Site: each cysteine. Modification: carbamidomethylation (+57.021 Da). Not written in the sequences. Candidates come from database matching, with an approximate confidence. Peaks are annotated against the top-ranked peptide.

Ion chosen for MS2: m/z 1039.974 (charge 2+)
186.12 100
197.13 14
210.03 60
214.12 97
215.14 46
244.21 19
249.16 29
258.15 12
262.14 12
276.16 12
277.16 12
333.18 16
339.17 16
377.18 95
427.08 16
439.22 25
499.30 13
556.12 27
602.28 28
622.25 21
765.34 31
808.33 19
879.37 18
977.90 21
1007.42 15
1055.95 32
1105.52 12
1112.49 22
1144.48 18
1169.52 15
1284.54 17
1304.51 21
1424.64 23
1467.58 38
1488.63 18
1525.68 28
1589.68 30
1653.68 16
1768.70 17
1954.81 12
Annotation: 276.16 (y2); 439.22 (y3); 602.28 (y4); 765.34 (y5); 1112.49 (y8); 1169.52 (y9); 1284.54 (y10); 1488.63 (y12); 1589.68 (y13); 214.12 (b2); 377.18 (b3); 258.15 (y2-H2O); 1105.52 (y9-CH4SO); 1424.64 (y12-CH4SO); 1525.68 (y13-CH4SO); 186.12 (a2); 197.13 (int. IT-H2O); 215.14 (int. IT); 249.16 (int. YI-CO); 277.16 (int. YI)
Shortlist:
- NVYITGFDGSM(ox)IYYYEK (confidence 0.99)
Mods: oxidation on M11 | Matched intensity: 61% | Backbone bonds with an ion: 11 of 16 | From protein: TNase-like domain-containing protein (EHI_005150, C4M0A8) | Position in protein: 651-667 | Precursor neutral mass: 2077.933 Da | Stretches of unproven order: N1-V2, G6-F7, S10-I12, E16-K17

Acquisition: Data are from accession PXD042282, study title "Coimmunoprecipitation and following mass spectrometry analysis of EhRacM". Organism of origin: Entamoeba histolytica HM-1:IMSS. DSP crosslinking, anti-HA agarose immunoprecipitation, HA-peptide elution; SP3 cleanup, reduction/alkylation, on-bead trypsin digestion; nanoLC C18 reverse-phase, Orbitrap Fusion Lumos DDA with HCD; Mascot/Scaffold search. Conditions of this sample: strain: HM-1:IMSS; material: trophozoites; genotype: empty vector (pEhEx-HA mock); treatment: DSP crosslinking; medium: BIS medium; extract: anti-HA co-immunoprecipitation eluate. The digestion used trypsin. Mass spectrometer: Orbitrap Fusion Lumos.